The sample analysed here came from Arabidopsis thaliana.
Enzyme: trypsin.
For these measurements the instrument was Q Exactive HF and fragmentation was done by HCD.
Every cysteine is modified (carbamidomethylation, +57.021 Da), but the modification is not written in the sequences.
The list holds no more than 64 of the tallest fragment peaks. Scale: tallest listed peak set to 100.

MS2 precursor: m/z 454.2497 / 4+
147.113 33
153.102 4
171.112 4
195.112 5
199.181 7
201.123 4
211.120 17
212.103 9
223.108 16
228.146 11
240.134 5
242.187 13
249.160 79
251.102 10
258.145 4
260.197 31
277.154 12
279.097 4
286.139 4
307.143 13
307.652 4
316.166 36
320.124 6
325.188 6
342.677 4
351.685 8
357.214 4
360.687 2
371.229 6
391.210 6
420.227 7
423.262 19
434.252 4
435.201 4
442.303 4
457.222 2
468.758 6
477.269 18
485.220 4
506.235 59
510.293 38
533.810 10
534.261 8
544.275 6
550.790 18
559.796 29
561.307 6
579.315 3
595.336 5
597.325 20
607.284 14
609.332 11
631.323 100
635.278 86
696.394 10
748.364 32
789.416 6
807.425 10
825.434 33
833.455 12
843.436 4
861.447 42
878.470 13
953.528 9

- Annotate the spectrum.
  147.113: y1
211.120: b2-NH3
223.108: SY-CO internal
228.146: b2
240.134: KE-H2O internal
242.187: y2-H2O
249.160: YL-CO internal
251.102: SY internal
258.145: KE internal
260.197: y2
277.154: YL internal
279.097: YD internal
357.214: KEV internal
371.229: IKE internal
391.210: b3
423.262: y3
435.201: RYD internal
468.758: y8-NH3++
477.269: y8++
506.235: b4
510.293: y4
533.810: y9++
550.790: b9-H2O++
559.796: b9++
579.315: y5-H2O
597.325: y5
607.284: a5
609.332: b10++
635.278: b5
696.394: y6
748.364: b6
807.425: y7-H2O
825.434: y7
833.455: a7
843.436: b7-H2O
861.447: b7
953.528: y8

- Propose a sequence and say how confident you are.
  ARYDEIIKEVSSYLK [99%]